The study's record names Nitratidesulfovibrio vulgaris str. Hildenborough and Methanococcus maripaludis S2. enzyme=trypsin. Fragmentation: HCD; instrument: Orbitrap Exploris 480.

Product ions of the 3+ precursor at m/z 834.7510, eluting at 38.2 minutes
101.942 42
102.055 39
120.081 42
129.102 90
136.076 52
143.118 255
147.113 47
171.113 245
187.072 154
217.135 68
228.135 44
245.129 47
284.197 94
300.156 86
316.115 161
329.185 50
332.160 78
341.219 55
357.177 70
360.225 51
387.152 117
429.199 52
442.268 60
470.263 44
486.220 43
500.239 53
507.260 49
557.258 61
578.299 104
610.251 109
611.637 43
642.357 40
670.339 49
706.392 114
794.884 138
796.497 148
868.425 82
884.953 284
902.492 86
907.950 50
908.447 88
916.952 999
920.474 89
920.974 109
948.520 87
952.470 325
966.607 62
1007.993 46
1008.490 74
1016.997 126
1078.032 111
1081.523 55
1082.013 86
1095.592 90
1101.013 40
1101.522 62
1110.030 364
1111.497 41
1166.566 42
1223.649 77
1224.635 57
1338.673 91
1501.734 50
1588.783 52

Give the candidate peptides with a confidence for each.
GLIGEEAPFSYDQFLEKAM(+15.99)NVK
Reliability: 99%
Other candidates: none in contention

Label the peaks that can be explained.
{"102.055": "imm E", "120.081": "imm F", "129.102": "y1-H2O", "136.076": "imm Y", "143.118": "a2", "147.113": "y1", "171.113": "b2", "187.072": "internal GE", "217.135": "internal PF-CO", "245.129": "internal PF", "284.197": "b3", "300.156": "internal IGE", "316.115": "internal GEE", "329.185": "internal EKA", "332.160": "internal PFS", "341.219": "b4", "360.225": "y3", "387.152": "internal GEEA", "429.199": "internal IGEE", "442.268": "a5", "470.263": "b5", "507.260": "y4", "578.299": "y5", "610.251": "internal PFSYD", "670.339": "b7", "706.392": "y6", "794.884": "y13^2", "868.425": "y14^2", "884.953": "y15-CH4SO^2", "907.950": "y15-H2O^2", "908.447": "y15-NH3^2", "916.952": "y15^2", "920.474": "y16-CH4SO^2", "920.974": "y16-CH4SO^2 isotope", "948.520": "y8", "952.470": "y16^2", "1007.993": "y17-H2O^2", "1008.490": "y17-H2O^2 isotope", "1016.997": "y17^2", "1081.523": "y18^2", "1095.592": "y9", "1101.013": "y19-H2O^2", "1101.522": "y19-H2O^2 isotope", "1110.030": "y19^2", "1166.566": "y20^2", "1223.649": "y10", "1338.673": "y11", "1501.734": "y12", "1588.783": "y13"}

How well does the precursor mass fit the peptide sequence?
theoretical_mz=834.7456; error=+6.5 ppm.

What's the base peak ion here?
The annotation at m/z 916.952 is y15^2, which stands for the last 15 residues (PFSYDQFLEKAMNVK), charge 2+.

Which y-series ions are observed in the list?
y1, y3, y4, y5, y6, y8, y9, y10, y11, y12, y13, y14, y15, y16, y17, y18, y19 and y20.

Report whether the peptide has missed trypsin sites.
1, after K17.